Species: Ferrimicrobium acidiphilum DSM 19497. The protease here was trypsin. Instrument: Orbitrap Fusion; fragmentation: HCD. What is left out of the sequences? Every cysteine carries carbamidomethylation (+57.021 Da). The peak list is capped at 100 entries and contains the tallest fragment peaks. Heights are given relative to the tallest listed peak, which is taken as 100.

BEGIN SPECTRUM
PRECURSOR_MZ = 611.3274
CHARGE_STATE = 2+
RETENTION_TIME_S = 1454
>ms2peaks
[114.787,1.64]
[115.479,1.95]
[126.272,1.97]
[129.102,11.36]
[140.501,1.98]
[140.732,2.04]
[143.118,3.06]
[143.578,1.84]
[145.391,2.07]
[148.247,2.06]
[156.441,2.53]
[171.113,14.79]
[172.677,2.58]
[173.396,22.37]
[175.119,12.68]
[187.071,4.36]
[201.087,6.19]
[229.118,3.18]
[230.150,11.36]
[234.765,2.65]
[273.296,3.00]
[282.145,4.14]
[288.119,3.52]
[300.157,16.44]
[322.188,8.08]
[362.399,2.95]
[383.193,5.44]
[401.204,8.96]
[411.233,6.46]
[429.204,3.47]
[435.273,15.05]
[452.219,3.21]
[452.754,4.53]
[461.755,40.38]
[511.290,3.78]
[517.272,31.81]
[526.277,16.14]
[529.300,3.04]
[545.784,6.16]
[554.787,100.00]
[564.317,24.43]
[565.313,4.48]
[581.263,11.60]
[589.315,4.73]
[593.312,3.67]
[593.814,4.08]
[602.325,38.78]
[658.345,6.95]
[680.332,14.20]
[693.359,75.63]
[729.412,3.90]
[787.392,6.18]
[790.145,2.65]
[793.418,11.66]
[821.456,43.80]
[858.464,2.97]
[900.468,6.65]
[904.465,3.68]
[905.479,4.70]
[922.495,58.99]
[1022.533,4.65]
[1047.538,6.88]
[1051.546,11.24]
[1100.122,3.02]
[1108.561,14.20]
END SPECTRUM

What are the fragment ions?
y1 +R: 175.119
y2 +F: 322.188
y3 +L: 435.273
y4 +E: 564.317
y5 +E: 693.359
y6 +K: 821.456
y6 2+: 411.233
y7 +T: 922.495
y7 2+: 461.755
y8 +E: 1051.546
y8 2+: 526.277
y9 +G: 1108.561
y9 2+: 554.787
b2 +LG: 171.113
b3 +E: 300.157
b4 +T: 401.204
b5 +K: 529.300
b6 +E: 658.345
b7 +E: 787.392
b8 +L: 900.468
b9 +F: 1047.538
y7-NH3: 905.479
y7-H2O 2+: 452.754
y8-H2O 2+: 517.272
y9-H2O 2+: 545.784
b3-H2O: 282.145
b4-H2O: 383.193
b5-H2O: 511.290
a2: 143.118
parent-H2O 2+: 602.325
int. GE: 187.071
int. TK: 230.150
int. GET: 288.119

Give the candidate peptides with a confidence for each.
  LGETKEELFR (confidence 99%)

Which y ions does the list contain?
y1, y2, y3, y4, y5, y6, y7, y8 and y9.

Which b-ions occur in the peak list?
b2, b3, b4, b5, b6, b7, b8 and b9.

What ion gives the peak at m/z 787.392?
The peak at m/z 787.392 belongs to b7, i.e. the first 7 residues (LGETKEE), charge 1+.

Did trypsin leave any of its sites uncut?
1: after K5.